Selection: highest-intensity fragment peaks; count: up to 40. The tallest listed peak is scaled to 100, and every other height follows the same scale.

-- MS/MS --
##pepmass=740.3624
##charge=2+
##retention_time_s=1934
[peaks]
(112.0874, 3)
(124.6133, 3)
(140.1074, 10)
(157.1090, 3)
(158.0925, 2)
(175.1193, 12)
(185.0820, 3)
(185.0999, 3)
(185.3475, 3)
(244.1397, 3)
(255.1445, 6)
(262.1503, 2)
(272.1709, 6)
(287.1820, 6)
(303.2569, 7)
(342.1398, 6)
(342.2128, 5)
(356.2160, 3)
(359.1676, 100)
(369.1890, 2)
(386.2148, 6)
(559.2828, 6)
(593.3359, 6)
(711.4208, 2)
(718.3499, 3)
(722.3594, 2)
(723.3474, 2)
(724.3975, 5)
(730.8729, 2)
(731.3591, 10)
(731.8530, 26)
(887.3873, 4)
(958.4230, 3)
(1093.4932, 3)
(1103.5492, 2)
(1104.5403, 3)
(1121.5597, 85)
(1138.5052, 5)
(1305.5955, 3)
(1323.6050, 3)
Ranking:
1. RSDPGTSGEAYK(prop)R - probable
Modified residues: propionylation on K12; Theoretical neutral mass: 1478.7114 Da; Precursor error: -0.8 ppm; Backbone bonds with an ion: 6 of 12; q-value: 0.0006; Protein: Presenilin-associated rhomboid-like protein, mitochondrial (PARL, Q9H300); Taxon: Homo sapiens; Precursor neutral mass: 1478.710 Da
Fragment annotation: 175.1193: y1, 593.3359: y4, 1121.5597: y10, 1323.6050: y12, 244.1397: b2, 359.1676: b3, 887.3873: b9, 958.4230: b10, 1305.5955: b12, 157.1090: y1-H2O, 158.0925: y1-NH3, 342.2128: y2-NH3, 1103.5492: y10-H2O, 1104.5403: y10-NH3, 342.1398: b3-NH3, 731.3591: prec-H2O++, 731.8530: prec-NH3++, 112.0874: Imm-R-NH3

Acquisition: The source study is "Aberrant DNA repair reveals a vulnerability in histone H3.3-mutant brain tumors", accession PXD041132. organism=Homo sapiens. Enzyme: trypsin. MS instrument: Q Exactive HF | fragmentation: HCD.